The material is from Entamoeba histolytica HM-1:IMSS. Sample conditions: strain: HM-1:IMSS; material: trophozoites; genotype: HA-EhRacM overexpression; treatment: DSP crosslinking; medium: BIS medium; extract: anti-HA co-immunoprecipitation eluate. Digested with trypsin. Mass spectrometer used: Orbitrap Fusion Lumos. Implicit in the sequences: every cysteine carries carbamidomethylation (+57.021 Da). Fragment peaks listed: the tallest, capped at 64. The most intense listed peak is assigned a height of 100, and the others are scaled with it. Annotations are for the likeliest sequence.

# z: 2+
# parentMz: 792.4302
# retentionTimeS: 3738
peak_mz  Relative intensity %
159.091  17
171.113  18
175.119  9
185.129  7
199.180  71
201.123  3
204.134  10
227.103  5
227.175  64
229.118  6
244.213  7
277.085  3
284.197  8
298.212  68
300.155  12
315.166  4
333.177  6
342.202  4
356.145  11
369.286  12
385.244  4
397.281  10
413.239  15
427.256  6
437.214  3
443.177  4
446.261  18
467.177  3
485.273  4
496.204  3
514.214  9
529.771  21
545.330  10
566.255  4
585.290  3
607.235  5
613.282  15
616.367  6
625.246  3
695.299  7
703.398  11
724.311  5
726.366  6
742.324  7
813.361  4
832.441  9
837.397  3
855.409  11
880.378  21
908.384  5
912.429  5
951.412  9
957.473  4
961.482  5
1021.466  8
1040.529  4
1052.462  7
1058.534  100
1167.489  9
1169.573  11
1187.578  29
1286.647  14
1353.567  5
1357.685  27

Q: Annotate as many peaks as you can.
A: 204.134 (y2+ +GK); 333.177 (y3+ +E); 446.261 (y4+ +L); 545.330 (y5+ +V); 616.367 (y6+ +A); 703.398 (y7+ +S); 832.441 (y8+ +E); 961.482 (y9+ +E); 1058.534 (y10+ +P); 529.771 (y10++); 1187.578 (y11+ +E); 1286.647 (y12+ +V); 1357.685 (y13+ +A); 227.175 (b2+ +II); 298.212 (b3+ +A); 397.281 (b4+ +V); 315.166 (y3-H2O+); 1040.529 (y10-H2O+); 1169.573 (y11-H2O+); 585.290 (y11-H2O++); 199.180 (a2+); 369.286 (a4+); 171.113 (internal-AV); 185.129 (internal-IA); 201.123 (internal-VE-CO); 227.103 (internal-EP); 229.118 (internal-VE); 284.197 (internal-IAV); 300.155 (internal-AVE); 342.202 (internal-VLE); 356.145 (internal-EPE); 413.239 (internal-IAVE); 443.177 (internal-PEES); 514.214 (internal-PEESA); 613.282 (internal-PEESAV)

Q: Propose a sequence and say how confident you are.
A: IIAVEPEESAVLEGK
Posterior probability: 99%
Close rivals: none

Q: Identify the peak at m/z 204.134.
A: The ion observed at m/z 204.134 is y2+. It represents the last 2 residues (GK), charge 1+.

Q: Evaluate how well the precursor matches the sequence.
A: The calculated m/z comes out at 792.4300, for an error of +0.3 ppm.